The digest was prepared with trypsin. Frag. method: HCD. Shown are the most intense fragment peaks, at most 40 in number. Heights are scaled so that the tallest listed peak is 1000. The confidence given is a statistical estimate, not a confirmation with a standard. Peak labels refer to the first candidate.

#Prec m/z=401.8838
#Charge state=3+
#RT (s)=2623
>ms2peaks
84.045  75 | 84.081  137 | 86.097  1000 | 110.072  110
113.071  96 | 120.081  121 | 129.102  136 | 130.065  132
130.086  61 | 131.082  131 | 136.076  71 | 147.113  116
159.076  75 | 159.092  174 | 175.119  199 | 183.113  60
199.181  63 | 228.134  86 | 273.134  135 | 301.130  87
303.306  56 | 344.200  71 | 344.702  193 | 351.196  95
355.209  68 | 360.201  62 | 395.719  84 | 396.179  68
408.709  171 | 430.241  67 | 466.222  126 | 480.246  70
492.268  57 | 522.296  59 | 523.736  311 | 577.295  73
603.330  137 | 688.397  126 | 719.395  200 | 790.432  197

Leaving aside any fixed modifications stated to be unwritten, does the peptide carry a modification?
Modifications to report: none.

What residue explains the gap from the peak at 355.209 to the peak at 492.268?
For a gap of 137.059, the match is histidine (H), with residue mass 137.059.

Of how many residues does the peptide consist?
The peptide has 11 residues.

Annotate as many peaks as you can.
imm. L/I	86.097
y7	719.395
y8	790.432
imm. W	159.092
imm. K-17	84.081
y1-18	129.102
NW-28 internal	273.134
y1	147.113
imm. H	110.072
NW internal	301.130
b2	228.134
y8^2	395.719
y9-17^2	480.246
y3	355.209
y7^2	360.201
y1-17	130.086
y4	492.268

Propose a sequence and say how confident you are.
INWAGGLHHAK
Confidence: 0.99
Could also be: none close

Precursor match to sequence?
Using the theoretical m/z of 401.8842, one obtains an error of -1.1 ppm.

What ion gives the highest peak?
It is imm. L/I at m/z 86.097: the immonium ion of leucine or isoleucine.

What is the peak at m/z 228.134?
The peak at m/z 228.134 is the ion b2, which here means the first 2 residues (IN), charge 1+.